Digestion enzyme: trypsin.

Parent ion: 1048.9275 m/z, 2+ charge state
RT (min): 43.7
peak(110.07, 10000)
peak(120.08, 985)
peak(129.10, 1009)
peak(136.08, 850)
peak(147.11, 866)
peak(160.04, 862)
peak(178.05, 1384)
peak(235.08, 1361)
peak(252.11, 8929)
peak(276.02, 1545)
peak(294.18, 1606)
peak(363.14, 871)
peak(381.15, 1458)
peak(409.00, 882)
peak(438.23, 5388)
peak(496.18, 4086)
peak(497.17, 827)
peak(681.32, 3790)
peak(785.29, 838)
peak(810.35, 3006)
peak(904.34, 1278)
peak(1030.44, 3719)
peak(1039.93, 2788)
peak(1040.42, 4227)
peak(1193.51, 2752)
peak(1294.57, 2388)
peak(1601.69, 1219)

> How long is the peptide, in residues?
19 residues.

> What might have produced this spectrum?
1) HNEDGSYTYGYEGADGSFK: very high, 99%

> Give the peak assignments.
{"H immonium": 110.07, "b(2)": 252.11, "y(4)": 438.23, "parent-NH3(2+)": 1040.42, "b(4)": 496.18, "y(7)": 681.32, "y(10)": 1030.44, "y(8)": 810.35, "y(11)": 1193.51, "y(12)": 1294.57, "y(2)": 294.18, "b(3)": 381.15, "b(2)-NH3": 235.08, "b(8)": 904.34, "y(1)-H2O": 129.10, "F immonium": 120.08, "b(3)-H2O": 363.14, "y(1)": 147.11, "Y immonium": 136.08}

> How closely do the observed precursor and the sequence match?
By calculation the m/z is 1048.9270, which means an error of +0.4 ppm.

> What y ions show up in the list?
y1, y2, y4, y7, y8, y10, y11 and y12.